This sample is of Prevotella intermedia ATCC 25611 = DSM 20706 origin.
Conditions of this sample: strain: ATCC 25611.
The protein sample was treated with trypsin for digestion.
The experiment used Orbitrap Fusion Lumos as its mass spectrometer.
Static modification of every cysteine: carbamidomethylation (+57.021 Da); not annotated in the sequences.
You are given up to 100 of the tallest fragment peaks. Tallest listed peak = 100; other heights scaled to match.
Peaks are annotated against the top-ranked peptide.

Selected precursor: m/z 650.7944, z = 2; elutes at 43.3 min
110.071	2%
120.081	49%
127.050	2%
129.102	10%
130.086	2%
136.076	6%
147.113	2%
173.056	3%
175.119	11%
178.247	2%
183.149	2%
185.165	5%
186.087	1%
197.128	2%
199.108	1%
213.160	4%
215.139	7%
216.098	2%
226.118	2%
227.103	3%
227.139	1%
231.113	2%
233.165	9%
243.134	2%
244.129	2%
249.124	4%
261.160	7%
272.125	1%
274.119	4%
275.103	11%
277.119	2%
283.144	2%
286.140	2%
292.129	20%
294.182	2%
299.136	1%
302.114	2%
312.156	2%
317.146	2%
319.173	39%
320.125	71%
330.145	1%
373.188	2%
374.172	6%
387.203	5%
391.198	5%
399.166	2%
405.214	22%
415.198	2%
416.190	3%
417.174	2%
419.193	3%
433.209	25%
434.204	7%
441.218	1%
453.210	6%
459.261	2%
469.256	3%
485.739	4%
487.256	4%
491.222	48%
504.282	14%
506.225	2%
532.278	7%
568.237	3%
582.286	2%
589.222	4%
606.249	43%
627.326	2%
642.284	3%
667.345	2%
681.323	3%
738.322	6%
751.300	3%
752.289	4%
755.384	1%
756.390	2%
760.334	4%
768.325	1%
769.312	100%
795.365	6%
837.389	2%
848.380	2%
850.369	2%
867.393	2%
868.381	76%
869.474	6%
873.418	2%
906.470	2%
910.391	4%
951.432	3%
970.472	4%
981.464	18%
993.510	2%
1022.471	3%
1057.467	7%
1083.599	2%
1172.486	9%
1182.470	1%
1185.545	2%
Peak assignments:
m/z 175.119: y1 +R
m/z 453.210: y3 +YD
m/z 568.237: y4 +D
m/z 681.323: y5 +L
m/z 795.365: y6 +N
m/z 910.391: y7 +D
m/z 1057.467: y8 +F
m/z 1172.486: y9 +D
m/z 244.129: b2 +KD
m/z 391.198: b3 +F
m/z 506.225: b4 +D
m/z 848.380: b7 +NLD
m/z 226.118: b2-H2O
m/z 227.103: b2-NH3
m/z 373.188: b3-H2O
m/z 374.172: b3-NH3
m/z 642.284: prec-NH3(2+)
m/z 120.081: F immonium
m/z 136.076: Y immonium
Assignment: KDFDNLDYDR - very high, 98%
Modified residues: none
Theoretical neutral mass: 1299.5731 Da
Observed mass: 1299.574 Da
Residues the ladder does not order: Y8-D9